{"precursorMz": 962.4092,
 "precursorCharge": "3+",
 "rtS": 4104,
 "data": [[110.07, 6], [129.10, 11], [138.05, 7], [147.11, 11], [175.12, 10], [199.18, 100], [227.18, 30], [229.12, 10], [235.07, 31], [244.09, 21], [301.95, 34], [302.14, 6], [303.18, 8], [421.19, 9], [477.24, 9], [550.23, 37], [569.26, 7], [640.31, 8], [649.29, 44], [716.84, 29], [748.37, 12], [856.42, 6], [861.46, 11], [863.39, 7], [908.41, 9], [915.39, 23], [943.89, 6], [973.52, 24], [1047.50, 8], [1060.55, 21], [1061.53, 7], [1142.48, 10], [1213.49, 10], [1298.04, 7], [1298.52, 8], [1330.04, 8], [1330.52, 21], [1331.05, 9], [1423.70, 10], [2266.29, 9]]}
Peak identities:
147.11	y_1 +K
421.19	y_3 +C[Carbamidomethyl]N
550.23	y_4 +E
649.29	y_5 +V
748.37	y_6 +V
861.46	y_7 +L
1047.50	y_9 +GE
1330.04	y_22^2+
227.18	b_2 +LI
129.10	y_1-H2O
199.18	a_2
229.12	internal VE
235.07	internal SM[Oxidation]
244.09	internal EN
110.07	immonium H
Peptide call: LISM[Oxidation]VDDSFHC[Carbamidomethyl]ENC[Carbamidomethyl]NGELVVEC[Carbamidomethyl]NK
Match confidence: 90%
Calculated monoisotopic mass: 2884.2136 Da | Precursor error: -2.7 ppm | Measured neutral mass: 2884.206 Da

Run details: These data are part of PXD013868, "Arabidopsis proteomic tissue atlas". Species: Arabidopsis thaliana. Sample details: strain: Columbia-0; genotype: wild type. The protein sample was treated with trypsin for digestion. Mass spectrometer Q Exactive HF, fragmentation HCD.